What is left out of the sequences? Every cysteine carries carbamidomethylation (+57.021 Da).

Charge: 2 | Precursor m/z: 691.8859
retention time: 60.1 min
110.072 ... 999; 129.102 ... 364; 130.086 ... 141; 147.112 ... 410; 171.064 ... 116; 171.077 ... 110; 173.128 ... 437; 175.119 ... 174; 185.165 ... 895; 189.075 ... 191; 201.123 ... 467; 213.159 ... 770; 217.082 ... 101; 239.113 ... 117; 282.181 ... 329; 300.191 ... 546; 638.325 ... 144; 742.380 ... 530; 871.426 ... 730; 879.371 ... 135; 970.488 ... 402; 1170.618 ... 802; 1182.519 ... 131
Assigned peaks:
y1 +R: 175.12
y7: 742.38
y8 +E: 871.43
y9 +V: 970.49
y11 +SL: 1170.62
b2 +IV: 213.16
b3 +S: 300.19
b3-H2O: 282.18
a2: 185.17
int. SL-CO: 173.13
int. SL: 201.12
Ranking:
1) IVSLVEGENPVAR (99%)
Elemental formula: C60H103N17O20 | Bond coverage: 6 of 12 | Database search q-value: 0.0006 | Precursor neutral mass: 1381.757 Da | Order not fixed by the main ion series: I1-V2, G7-A12

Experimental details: Experimental condition: organism: Mycobacterium smegmatis; material: cell lysate immunoprecipitate; treatment: anti-FLAG pull-down; time: 12 h growth. For digestion, trypsin was used. Data were collected with HCD fragmentation on orbitrap.